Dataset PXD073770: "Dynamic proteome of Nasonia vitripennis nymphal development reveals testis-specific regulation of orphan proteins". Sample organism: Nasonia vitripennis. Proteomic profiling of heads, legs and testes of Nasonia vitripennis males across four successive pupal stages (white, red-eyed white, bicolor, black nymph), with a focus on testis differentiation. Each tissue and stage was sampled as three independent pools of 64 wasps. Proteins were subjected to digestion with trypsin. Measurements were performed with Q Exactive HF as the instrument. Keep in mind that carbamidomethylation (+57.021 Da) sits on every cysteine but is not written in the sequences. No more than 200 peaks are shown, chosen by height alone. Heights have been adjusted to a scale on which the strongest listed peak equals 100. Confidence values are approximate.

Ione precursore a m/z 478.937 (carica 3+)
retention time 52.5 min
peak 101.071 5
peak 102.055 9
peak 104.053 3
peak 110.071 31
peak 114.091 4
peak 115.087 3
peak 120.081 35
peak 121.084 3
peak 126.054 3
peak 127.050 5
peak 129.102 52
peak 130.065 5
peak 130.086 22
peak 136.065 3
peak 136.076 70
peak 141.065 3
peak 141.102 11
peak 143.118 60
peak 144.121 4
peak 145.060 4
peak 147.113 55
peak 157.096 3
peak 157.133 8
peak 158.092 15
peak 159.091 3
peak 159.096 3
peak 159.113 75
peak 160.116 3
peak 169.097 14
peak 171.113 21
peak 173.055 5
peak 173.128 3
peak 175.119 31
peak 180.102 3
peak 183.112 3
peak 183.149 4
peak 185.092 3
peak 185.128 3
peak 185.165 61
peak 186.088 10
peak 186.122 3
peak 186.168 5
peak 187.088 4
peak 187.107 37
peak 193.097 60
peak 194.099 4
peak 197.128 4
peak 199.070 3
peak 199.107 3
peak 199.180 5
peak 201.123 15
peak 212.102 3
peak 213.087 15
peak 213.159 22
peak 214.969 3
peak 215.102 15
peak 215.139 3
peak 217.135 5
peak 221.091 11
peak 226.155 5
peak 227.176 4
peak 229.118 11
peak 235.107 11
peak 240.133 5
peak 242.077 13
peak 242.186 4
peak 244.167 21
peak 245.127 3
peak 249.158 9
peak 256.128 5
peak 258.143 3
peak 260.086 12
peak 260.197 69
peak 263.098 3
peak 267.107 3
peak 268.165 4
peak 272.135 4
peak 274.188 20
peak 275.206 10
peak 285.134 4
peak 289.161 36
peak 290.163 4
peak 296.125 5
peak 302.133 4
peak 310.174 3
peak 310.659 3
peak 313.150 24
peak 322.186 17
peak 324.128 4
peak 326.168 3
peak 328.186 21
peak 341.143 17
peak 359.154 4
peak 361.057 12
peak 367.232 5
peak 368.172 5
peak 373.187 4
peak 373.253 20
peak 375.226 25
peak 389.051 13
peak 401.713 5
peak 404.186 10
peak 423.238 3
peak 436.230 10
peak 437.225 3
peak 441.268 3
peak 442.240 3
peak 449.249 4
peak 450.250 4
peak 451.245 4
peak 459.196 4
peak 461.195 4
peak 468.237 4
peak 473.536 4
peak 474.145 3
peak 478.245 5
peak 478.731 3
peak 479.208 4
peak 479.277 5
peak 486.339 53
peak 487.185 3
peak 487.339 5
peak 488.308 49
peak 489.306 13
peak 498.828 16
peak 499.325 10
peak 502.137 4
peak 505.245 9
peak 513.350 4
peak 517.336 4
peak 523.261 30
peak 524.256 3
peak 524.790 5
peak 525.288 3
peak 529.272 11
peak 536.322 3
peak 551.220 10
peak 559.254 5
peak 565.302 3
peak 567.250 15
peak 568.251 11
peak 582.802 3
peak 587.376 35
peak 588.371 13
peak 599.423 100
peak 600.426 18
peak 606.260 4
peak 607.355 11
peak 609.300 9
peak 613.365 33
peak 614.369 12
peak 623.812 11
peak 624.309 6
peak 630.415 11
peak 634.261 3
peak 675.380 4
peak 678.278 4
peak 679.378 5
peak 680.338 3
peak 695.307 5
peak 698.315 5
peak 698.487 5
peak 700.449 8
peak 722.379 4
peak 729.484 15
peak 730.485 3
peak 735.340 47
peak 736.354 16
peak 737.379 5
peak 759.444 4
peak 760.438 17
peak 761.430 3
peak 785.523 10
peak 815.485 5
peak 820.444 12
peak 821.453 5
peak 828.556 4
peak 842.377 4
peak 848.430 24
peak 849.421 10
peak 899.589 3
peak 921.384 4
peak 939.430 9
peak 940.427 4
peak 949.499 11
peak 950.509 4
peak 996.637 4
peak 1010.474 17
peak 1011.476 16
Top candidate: ALHNSPDLVIDIK
Probability: 0.99
Theoretical neutral mass: 1433.7878 Da | Order not fixed by the main ion series: A1-L2
Labelled peaks: 260.197 (y2) | 147.113 (y1) | 129.102 (y1-H2O) | 488.308 (y4) | 735.340 (b7) | 587.376 (y5) | 110.071 (imm H) | 523.261 (b5) | 375.226 (y3) | 848.430 (b8) | 130.086 (y1-NH3) | 328.186 (internal DLV) | 322.186 (b3) | 436.230 (b4) | 505.245 (b5-H2O) | 157.133 (a2) | 368.172 (b7++) | 815.485 (y7) | 242.186 (y2-H2O) | 441.268 (internal DLVI) | 326.168 (internal PDL) | 185.128 (b2) | 310.659 (b6++)